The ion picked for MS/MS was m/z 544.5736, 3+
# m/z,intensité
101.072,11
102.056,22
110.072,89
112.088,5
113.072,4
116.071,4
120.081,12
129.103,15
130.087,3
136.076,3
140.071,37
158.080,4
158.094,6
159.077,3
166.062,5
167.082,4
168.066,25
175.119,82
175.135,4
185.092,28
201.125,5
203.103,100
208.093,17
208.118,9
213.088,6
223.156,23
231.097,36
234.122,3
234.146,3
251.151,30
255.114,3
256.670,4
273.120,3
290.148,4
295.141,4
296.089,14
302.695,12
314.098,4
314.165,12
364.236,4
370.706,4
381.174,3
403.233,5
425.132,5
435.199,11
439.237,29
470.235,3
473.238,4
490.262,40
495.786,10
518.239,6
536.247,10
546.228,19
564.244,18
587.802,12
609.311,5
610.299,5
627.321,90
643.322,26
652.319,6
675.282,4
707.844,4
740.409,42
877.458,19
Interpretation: TEES[Phospho]DIHIHSIDR
ID confidence: 0.99
Mods: phosphorylation on S4; Theoretical neutral mass: 1630.6988 Da; Precursor error: +0.1 ppm; Source protein: DUF8035 domain-containing protein (NCU00627, Q7SI25); Protein positions: 107-119; Species: Neurospora crassa; Order not shown by the fragments: T1-E2, E3-D5
Assigned peaks: 102.056 -> imm. E; 110.072 -> imm. H; 112.088 -> imm. R-NH3; 158.094 -> y1-NH3; 175.119 -> y1; 201.125 -> internal-SI; 203.103 -> a2; 213.088 -> b2-H2O; 223.156 -> internal-IH-CO; 231.097 -> b2; 251.151 -> internal-IH; 273.120 -> y2-NH3; 290.148 -> y2; 314.165 -> y5^2+; 364.236 -> internal-IHI; 370.706 -> y6^2+; 403.233 -> y3; 439.237 -> y7^2+; 473.238 -> y4-NH3; 490.262 -> y4; 495.786 -> y8^2+; 587.802 -> y10-H3PO4^2+; 609.311 -> y5-H2O; 610.299 -> y5-NH3; 627.321 -> y5; 652.319 -> y11-H3PO4^2+; 740.409 -> y6; 877.458 -> y7

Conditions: The sample analysed here came from Neurospora crassa. Conditions of this sample: strain: FGSC 2489; genotype: wild type; medium: Vogel's salts, pre-grown on 2% sucrose; treatment: D-galacturonic acid + L-rhamnose; dose: 1 mM each; time: 2 minute; extract: IMAC phosphopeptide enrichment. Peptides were generated by digestion with trypsin. Measured on Q Exactive.